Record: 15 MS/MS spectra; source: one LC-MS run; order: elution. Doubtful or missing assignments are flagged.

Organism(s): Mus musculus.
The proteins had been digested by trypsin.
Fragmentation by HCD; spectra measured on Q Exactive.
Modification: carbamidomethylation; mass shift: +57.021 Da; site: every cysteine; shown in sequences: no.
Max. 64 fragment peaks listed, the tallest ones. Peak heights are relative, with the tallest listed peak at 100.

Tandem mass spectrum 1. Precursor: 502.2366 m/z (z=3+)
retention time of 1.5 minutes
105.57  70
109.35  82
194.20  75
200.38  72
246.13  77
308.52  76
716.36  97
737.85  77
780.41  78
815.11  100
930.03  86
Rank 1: HRLNFGECESQK (60%)
Peak labels: y4^2 (246.13)

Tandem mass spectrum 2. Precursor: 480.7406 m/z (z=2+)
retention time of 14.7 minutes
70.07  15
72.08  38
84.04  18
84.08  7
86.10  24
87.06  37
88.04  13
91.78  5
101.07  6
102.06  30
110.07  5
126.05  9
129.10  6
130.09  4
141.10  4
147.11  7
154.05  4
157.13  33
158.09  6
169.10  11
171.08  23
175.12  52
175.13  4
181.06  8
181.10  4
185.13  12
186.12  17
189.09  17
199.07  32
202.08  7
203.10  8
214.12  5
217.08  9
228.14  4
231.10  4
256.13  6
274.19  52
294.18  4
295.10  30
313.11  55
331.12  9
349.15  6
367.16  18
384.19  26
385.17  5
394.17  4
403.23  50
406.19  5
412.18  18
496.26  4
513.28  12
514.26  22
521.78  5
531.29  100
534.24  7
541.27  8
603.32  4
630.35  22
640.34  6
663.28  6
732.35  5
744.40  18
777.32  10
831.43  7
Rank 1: ESNVQEVR (99%)
Modifications: none
Formula: C38H65N13O16
Share of listed intensity explained: 64%
Order not fixed by the main ion series: none
Peak labels: y1 (175.12); y2 (274.19); y3 (403.23); y4 (531.29); y5 (630.35); y6 (744.40); y7 (831.43); b2 (217.08); b3 (331.12); y1-17 (158.09); y4-18 (513.28); y4-17 (514.26); b2-18 (199.07); b3-18 (313.11); b4-18 (412.18); a1 (102.06); a2 (189.09); int. NV-28 (186.12); int. SN (202.08); int. NV (214.12); int. VQ (228.14); Imm-V (72.08); Imm-E-18 (84.04); Imm-N (87.06); Imm-Q (101.07)

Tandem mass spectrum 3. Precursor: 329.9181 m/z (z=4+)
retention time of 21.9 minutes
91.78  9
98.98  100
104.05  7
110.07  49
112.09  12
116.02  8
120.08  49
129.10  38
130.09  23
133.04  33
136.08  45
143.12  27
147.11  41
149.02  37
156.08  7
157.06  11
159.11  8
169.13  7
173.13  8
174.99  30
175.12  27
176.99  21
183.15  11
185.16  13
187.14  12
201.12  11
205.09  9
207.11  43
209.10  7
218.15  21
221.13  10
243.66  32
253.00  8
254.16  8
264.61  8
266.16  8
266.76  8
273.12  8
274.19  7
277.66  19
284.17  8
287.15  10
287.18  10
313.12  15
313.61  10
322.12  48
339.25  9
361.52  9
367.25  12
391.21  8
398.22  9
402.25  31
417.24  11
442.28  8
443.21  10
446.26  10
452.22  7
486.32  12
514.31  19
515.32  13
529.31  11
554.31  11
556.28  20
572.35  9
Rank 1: SFRPICSANHK (99%)
Modifications: only the fixed ones
Formula: C56H89N19O16S
Share of listed intensity explained: 34%
Order not fixed by the main ion series: S1-F2, P4-C6, S7-A8
Peak labels: y1 (147.11); y2 (284.17); y3 (398.22); y5 (556.28); y9^3 (361.52); b3 (391.21); y1-18 (129.10); y1-17 (130.09); y2-18 (266.16); y4-17 (452.22); a2 (207.11); int. RPI (367.25); int. FRPI (514.31); Imm-H (110.07); Imm-R-17 (112.09); Imm-F (120.08); Imm-C(cam) (133.04)

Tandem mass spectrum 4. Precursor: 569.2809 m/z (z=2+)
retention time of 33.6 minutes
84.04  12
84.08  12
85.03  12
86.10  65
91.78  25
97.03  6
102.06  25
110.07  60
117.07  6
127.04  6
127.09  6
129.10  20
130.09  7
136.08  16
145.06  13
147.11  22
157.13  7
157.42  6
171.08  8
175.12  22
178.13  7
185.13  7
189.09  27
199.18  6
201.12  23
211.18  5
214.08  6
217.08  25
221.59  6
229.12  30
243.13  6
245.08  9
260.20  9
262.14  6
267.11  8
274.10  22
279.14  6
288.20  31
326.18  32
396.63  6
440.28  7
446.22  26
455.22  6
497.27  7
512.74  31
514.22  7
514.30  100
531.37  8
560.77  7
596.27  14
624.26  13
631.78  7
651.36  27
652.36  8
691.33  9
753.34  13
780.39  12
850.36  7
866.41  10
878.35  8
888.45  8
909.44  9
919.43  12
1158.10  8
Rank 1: LDEEHPELR (99%)
Modifications: none
Formula: C48H76N14O18
Share of listed intensity explained: 61%
Order not fixed by the main ion series: P6-E7
Peak labels: y1 (175.12); y2 (288.20); y4 (514.30); y5 (651.36); y5^2 (326.18); y6 (780.39); y7 (909.44); y7^2 (455.22); y8^2 (512.74); b2 (229.12); b5 (624.26); b7 (850.36); y4-17 (497.27); y7-18^2 (446.22); a2 (201.12); a5 (596.27); precursor-17^2 (560.77); int. DE-28 (217.08); int. EL (243.13); int. DE (245.08); int. EH (267.11); Imm-E-18 (84.04); Imm-L/I (86.10); Imm-E (102.06); Imm-H (110.07)

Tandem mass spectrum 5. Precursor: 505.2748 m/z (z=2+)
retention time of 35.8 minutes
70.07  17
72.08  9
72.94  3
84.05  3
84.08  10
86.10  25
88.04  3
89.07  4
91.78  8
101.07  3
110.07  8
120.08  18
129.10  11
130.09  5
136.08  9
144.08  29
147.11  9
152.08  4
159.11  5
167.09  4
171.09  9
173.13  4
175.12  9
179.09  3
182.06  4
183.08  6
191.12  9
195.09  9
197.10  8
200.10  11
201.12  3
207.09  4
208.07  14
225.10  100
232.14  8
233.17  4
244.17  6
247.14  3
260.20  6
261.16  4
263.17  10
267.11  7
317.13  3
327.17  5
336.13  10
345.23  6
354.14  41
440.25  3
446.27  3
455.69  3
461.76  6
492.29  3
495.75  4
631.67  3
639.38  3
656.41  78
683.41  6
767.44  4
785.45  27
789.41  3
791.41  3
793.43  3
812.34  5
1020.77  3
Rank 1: SHEPLTLGR (99%)
Modifications: none
Formula: C43H72N14O14
Share of listed intensity explained: 56%
Order not fixed by the main ion series: P4-L5
Peak labels: y1 (175.12); y2 (232.14); y3 (345.23); y4 (446.27); y6 (656.41); y7 (785.45); y8^2 (461.76); b2 (225.10); b3 (354.14); y6-17 (639.38); y7-18 (767.44); b2-18 (207.09); b3-18 (336.13); a2 (197.10); int. HE (267.11); Imm-P (70.07); Imm-E-18 (84.05); Imm-L/I (86.10); Imm-H (110.07)

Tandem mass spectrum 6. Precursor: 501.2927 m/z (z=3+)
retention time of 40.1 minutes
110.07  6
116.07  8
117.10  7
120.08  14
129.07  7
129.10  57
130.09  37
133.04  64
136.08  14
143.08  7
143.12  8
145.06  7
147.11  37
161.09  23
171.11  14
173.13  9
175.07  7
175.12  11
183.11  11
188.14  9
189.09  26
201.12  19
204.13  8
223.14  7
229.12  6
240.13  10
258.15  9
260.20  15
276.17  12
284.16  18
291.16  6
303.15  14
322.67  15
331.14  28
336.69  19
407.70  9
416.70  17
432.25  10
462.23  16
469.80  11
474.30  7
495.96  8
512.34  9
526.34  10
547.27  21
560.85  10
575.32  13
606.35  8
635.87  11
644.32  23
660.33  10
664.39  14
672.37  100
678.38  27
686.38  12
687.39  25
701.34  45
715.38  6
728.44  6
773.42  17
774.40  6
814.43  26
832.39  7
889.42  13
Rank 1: IGRLVTRAAICSGK (90%)
Modifications: only the fixed ones
Formula: C63H116N22O18S
Share of listed intensity explained: 28%
Order not fixed by the main ion series: I1-G2, R3-A9
Peak labels: y1 (147.11); y2 (204.13); y3 (291.16); b2 (171.11); b9^2 (469.80); b10^2 (526.34); b11^2 (606.35); b13^2 (678.38); y1-18 (129.10); y1-17 (130.09); y13-17^2 (686.38); a2 (143.12); Imm-C(cam) (133.04)

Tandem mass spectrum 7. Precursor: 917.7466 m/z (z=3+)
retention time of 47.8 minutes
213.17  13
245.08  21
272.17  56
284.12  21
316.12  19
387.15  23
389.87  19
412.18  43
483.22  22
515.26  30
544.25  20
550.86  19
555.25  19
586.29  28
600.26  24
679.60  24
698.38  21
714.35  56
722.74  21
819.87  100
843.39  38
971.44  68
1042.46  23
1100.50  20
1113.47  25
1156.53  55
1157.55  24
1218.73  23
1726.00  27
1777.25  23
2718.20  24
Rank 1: DEAAAAAGGEGAAAPGEQAGGAGAEGAAGGEPR (90%)
Modifications: none
Formula: C109H171N37O47
Share of listed intensity explained: 69%
Order not fixed by the main ion series: D1-E2, G8-A13, P15-A19, G20-A22, G23-A24, G26-A27, G29-E31, P32-R33
Peak labels: y2 (272.17); y5 (515.26); y6 (586.29); y8 (714.35); y9 (843.39); y11 (971.44); y14 (1156.53); y19^2 (819.87); b2 (245.08); b3 (316.12); b4 (387.15); b7 (600.26); b13 (1042.46); b14 (1113.47); int. PGE (284.12); int. PGEQ (412.18); int. PGEQA (483.22)

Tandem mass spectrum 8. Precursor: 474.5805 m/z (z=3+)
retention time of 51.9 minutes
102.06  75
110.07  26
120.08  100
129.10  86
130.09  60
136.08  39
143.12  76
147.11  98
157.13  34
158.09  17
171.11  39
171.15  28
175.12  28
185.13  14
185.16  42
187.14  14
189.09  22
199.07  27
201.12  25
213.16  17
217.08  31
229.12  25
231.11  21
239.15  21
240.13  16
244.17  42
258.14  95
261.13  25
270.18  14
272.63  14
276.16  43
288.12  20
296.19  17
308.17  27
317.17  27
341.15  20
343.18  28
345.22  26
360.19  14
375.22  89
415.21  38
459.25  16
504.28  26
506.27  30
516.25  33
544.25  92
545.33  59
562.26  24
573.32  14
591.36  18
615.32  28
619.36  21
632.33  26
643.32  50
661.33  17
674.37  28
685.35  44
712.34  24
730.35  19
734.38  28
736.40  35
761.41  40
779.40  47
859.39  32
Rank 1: EFREVSEAVVEK (99%)
Modifications: none
Formula: C62H100N16O22
Share of listed intensity explained: 57%
Order not fixed by the main ion series: E1-E4, A8-V9
Peak labels: y1 (147.11); y2 (276.16); y3 (375.22); y5 (545.33); y6 (674.37); b4 (562.26); b5 (661.33); y1-18 (129.10); y1-17 (130.09); y2-18 (258.14); b3-18 (415.21); b4-18 (544.25); b4-18^2 (272.63); b5-18 (643.32); b6-18 (730.35); b7-18 (859.39); a1 (102.06); int. AV-28 (143.12); int. AV (171.11); int. SE-28 (189.09); int. SE-18 (199.07); int. EV-28 (201.12); int. SE (217.08); int. EV (229.12); int. AVV (270.18); int. SEA (288.12); Imm-F (120.08)
Probably mixed in: VRYSLDPENPTK, 3+, precursor 473.58. Ions: y4 (459.25); b4 (506.27); b5 (619.36); y6 (685.35); b6 (734.38)

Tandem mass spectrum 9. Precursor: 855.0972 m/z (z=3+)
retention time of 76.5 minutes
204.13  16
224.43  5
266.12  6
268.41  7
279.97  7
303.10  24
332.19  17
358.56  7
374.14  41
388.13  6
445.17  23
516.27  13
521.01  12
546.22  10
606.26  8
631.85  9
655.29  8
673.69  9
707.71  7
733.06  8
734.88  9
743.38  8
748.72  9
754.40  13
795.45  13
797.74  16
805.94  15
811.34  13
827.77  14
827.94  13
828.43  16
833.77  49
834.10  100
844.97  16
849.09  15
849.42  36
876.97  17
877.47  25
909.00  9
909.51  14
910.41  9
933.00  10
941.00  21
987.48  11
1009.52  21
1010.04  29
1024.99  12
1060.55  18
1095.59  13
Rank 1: [Acetyl]-MEAATHQVGM[Oxidation]AGPRPVVLSGPSGAGK (90%)
Modifications: acetylation on the N-terminus and oxidation on M10
Formula: C108H179N33O35S2
Share of listed intensity explained: 61%
Order not fixed by the main ion series: M1-E2, G9-G20, P21-S22, G23-A24, G25-K26
Peak labels: y2 (204.13); y4 (332.19); y6 (516.27); y19^2 (876.97); y20^2 (941.00); y21^2 (1009.52); y23^2 (1095.59); y24^3 (754.40); b2 (303.10); b3 (374.14); b4 (445.17); b5 (546.22); b7 (811.34); b8 (910.41); y20-64^2 (909.00); b19-17^2 (987.48); precursor-64^3 (833.77); precursor-18^3 (849.09); precursor-17^3 (849.42); precursor-64^3 isotope (834.10); y19^2 isotope (877.47)

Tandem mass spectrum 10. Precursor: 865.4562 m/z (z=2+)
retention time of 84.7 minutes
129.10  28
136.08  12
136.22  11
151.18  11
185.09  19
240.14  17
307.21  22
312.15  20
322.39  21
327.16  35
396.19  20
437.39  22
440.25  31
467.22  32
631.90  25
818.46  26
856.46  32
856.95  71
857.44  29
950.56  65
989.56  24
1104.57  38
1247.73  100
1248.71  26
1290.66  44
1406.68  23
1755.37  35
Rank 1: KPVDWGAASPAIQSFR (60%)
Peak labels: y7 (818.46); y11 (1104.57); y12 (1290.66); b4 (440.25); b3-18 (307.21); precursor-18^2 (856.46); precursor-17^2 (856.95); int. PVD (312.15); int. AASP (327.16)

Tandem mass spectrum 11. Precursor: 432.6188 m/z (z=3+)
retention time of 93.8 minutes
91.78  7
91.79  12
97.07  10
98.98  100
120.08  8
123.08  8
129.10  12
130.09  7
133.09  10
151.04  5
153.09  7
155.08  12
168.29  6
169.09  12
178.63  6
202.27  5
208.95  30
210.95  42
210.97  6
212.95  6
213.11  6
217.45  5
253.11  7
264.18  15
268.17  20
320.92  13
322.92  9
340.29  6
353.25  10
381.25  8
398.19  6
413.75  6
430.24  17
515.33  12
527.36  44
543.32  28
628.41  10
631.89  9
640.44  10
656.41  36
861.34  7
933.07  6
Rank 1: RTTALLLPGIIK (90%)
Modifications: none
Formula: C60H110N16O15
Share of listed intensity explained: 37%
Order not fixed by the main ion series: R1-A4, P8-K12
Peak labels: y5 (527.36); y5^2 (264.18); y6 (640.44); b4 (430.24); b5 (543.32); b6 (656.41); y1-18 (129.10); y1-17 (130.09); y3-17^2 (178.63); a5 (515.33); a6 (628.41); int. LPG (268.17); int. LLPG (381.25)

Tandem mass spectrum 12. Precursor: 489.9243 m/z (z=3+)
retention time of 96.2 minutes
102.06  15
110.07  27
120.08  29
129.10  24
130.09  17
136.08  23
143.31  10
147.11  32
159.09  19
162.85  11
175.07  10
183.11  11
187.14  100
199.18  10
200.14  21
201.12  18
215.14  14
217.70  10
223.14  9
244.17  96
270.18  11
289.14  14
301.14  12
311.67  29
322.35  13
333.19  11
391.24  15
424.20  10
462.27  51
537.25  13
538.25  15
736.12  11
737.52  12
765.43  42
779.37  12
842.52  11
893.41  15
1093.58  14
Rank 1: DGIHNLENIAFPK (99%)
Modifications: none
Formula: C66H102N18O20
Share of listed intensity explained: 42%
Order not fixed by the main ion series: D1-N5, L6-E7
Peak labels: y1 (147.11); y2 (244.17); y3 (391.24); y4 (462.27); b5 (537.25); b7 (779.37); b8 (893.41); y1-18 (129.10); y1-17 (130.09); Imm-E (102.06); Imm-H (110.07); Imm-F (120.08)

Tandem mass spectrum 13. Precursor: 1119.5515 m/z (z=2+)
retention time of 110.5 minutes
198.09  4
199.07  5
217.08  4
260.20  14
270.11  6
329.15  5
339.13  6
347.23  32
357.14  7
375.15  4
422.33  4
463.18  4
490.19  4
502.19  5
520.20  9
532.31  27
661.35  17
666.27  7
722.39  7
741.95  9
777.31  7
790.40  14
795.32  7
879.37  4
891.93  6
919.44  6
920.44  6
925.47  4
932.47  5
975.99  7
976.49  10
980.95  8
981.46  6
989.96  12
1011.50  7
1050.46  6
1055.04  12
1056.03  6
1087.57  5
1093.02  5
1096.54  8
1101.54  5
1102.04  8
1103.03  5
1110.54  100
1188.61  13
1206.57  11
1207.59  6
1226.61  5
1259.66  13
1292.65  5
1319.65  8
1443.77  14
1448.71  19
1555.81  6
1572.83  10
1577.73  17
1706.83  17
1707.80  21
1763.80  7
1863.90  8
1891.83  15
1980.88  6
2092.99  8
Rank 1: ESASYQEALARLEEEGQSLK (99%)
Modifications: none
Formula: C94H152N26O37
Share of listed intensity explained: 74%
Order not fixed by the main ion series: Y5-Q6, A8-L9, L19-K20
Peak labels: y2 (260.20); y3 (347.23); y5 (532.31); y6 (661.35); y7 (790.40); y8 (919.44); y10 (1188.61); y11 (1259.66); y13 (1443.77); y13^2 (722.39); y14 (1572.83); y16^2 (932.47); y17^2 (975.99); y18^2 (1011.50); y19^2 (1055.04); b2 (217.08); b4 (375.15); b6 (666.27); b7 (795.32); b10 (1050.46); b11 (1206.57); b12 (1319.65); b13 (1448.71); b14 (1577.73); b16 (1763.80); b17 (1891.83); b18^2 (989.96); y14-17 (1555.81); b2-18 (199.07); b3-18 (270.11); b4-18 (357.14); b5-18 (520.20); b7-18 (777.31); b18-18^2 (980.95); precursor-18^2 (1110.54); int. QEA (329.15); y8 isotope (920.44); y17^2 isotope (976.49)

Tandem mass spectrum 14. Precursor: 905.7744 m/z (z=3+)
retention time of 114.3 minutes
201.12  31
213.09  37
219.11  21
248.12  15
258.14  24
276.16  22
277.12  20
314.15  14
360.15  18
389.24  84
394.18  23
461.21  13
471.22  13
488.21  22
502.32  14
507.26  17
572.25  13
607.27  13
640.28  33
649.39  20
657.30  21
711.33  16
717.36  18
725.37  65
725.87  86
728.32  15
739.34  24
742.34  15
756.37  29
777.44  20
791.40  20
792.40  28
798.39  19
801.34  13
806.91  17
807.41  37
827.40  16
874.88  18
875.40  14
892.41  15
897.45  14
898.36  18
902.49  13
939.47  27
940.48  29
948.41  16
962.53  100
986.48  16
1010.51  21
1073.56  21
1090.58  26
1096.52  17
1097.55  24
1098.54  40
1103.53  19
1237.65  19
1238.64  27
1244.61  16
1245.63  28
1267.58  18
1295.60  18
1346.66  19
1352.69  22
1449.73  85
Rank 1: VENGAWVAFEYPDFQGQQFILEK (99%)
Modifications: none
Formula: C128H179N29O37
Share of listed intensity explained: 60%
Order not fixed by the main ion series: V1-A5, F9-E10, G16-Q17, E22-K23
Peak labels: y2 (276.16); y3 (389.24); y4 (502.32); y5 (649.39); y6 (777.44); y8 (962.53); y9 (1090.58); y10 (1237.65); y11 (1352.69); y12 (1449.73); y12^2 (725.37); y13^2 (806.91); b5 (471.22); b6 (657.30); b7 (756.37); b8 (827.40); b10 (1103.53); y2-18 (258.14); y9-17 (1073.56); y13-17^2 (798.39); b6-17 (640.28); b7-17 (739.34); a2 (201.12); int. PD (213.09); int. AF (219.11); int. FE (277.12); int. QGQ (314.15); int. PDF (360.15); int. FQGQ (461.21); int. PDFQ (488.21); y12^2 isotope (725.87)

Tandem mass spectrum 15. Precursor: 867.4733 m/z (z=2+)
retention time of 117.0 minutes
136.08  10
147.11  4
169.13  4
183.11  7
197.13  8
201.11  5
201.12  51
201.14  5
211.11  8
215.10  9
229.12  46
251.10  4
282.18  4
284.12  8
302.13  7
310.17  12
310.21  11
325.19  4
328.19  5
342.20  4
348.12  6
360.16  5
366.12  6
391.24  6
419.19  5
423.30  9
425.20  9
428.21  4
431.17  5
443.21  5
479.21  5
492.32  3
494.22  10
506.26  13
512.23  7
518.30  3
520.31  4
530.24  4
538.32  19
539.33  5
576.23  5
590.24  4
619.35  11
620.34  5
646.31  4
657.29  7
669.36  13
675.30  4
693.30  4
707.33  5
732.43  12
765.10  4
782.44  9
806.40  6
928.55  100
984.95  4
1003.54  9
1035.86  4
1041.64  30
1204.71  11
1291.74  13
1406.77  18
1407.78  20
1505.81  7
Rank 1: EVVDSYLPVILDMIK (99%)
Modifications: none
Formula: C80H132N16O24S
Share of listed intensity explained: 76%
Order not fixed by the main ion series: E1-V2, P8-V9, M13-I14
Peak labels: y1 (147.11); y3 (391.24); y4 (506.26); y5 (619.35); y6 (732.43); y8 (928.55); y9 (1041.64); y10 (1204.71); y11 (1291.74); y12 (1406.77); y13 (1505.81); b2 (229.12); b3 (328.19); b4 (443.21); b5 (530.24); b6 (693.30); b7 (806.40); b2-18 (211.11); b3-18 (310.17); b4-18 (425.20); b5-18 (512.23); b6-18 (675.30); a2 (201.12); int. PV-28 (169.13); int. PV (197.13); int. VD (215.10); int. SY (251.10); int. VDS-18 (284.12); int. VDS (302.13); int. LPV (310.21); int. ILD (342.20); int. LDM (360.16); int. LPVI (423.30); int. DSYL (479.21); int. PVILD (538.32); int. PVILDM (669.36); Imm-Y (136.08)